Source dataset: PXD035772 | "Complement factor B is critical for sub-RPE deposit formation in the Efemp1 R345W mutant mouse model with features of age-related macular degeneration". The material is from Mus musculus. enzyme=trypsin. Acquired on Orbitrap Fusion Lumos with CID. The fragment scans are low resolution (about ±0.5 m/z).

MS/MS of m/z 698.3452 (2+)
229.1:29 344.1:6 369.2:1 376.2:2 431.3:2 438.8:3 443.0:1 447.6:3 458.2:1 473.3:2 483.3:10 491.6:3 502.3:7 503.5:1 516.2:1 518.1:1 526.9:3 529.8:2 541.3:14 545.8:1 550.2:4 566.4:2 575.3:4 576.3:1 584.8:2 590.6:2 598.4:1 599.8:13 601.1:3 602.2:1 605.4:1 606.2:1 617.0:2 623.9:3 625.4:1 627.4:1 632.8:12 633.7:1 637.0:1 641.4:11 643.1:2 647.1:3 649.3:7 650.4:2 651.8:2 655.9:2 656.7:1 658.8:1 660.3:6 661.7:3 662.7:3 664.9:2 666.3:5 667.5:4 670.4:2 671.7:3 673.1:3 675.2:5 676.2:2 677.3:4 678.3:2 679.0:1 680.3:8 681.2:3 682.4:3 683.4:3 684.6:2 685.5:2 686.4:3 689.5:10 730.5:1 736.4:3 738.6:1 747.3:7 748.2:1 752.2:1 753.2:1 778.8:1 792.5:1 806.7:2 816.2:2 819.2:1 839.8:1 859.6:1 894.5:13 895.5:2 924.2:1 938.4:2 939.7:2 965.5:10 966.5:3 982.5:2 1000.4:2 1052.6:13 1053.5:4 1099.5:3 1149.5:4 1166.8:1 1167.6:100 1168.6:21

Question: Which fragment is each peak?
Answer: 1167.6: b9; 229.1: y2; 1168.6: b9 isotope; 894.5: b6; 1052.6: b8; 965.5: b7; 689.5: precursor-H2O++; 649.3: y6; 747.3: b5; 502.3: y5; 660.3: b4; 344.1: y3; 1053.5: b8 isotope; 1149.5: b9-H2O; 736.4: y7; 895.5: b6 isotope; 650.4: y6 isotope; 748.2: b5 isotope

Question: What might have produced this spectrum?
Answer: [+229.1629]-EATESFASDPI
Assignment confidence: almost certain

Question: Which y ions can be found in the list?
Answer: y2, y3, y5, y6 and y7.